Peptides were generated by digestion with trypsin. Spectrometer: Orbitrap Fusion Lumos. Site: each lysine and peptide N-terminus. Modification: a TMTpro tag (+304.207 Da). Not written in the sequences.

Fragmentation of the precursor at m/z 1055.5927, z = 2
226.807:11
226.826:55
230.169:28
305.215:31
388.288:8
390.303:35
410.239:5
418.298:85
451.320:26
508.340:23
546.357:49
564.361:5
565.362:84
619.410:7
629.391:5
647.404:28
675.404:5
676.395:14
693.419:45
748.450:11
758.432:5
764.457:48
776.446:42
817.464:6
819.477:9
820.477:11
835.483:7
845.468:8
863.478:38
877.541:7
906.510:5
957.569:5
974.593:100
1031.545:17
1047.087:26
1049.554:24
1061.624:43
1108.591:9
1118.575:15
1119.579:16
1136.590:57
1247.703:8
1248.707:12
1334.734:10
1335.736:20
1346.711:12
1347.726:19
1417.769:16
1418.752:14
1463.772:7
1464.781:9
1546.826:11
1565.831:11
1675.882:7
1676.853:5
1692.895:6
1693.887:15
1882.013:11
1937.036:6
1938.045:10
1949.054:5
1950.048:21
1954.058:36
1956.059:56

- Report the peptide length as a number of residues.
  The peptide is 14 residues long.

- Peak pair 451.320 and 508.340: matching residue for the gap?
  Observed difference: 57.020. Matching residue: glycine (G). Residue mass: 57.021.

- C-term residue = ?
  That is lysine (K).

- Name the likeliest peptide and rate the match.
  IQTESWSPLAQGGK
Est. probability: 99%

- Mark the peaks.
    451.320 y1+
  508.340 y2+
  565.362 y3+
  693.419 y4+
  764.457 y5+
  877.541 y6+
  974.593 y7+
  1061.624 y8+
  1247.703 y9+
  1334.734 y10+
  1463.772 y11+
  1692.895 y13+
  418.298 b1+
  546.357 b2+
  647.404 b3+
  776.446 b4+
  863.478 b5+
  1049.554 b6+
  1136.590 b7+
  1417.769 b10+
  676.395 y4-NH3+
  957.569 y7-NH3+
  1546.826 y12-H2O+
  629.391 b3-H2O+
  758.432 b4-H2O+
  845.468 b5-H2O+
  1031.545 b6-H2O+
  1118.575 b7-H2O+
  390.303 a1+
  619.410 a3+
  748.450 a4+
  835.483 a5+
  1108.591 a7+
  1047.087 precursor-NH3++
  410.239 int PLAQ
  305.215 tag ion
  1119.579 b7-H2O+ iso1
  1248.707 y9+ iso1
  1464.781 y11+ iso1

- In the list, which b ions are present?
  b1, b2, b3, b4, b5, b6, b7 and b10.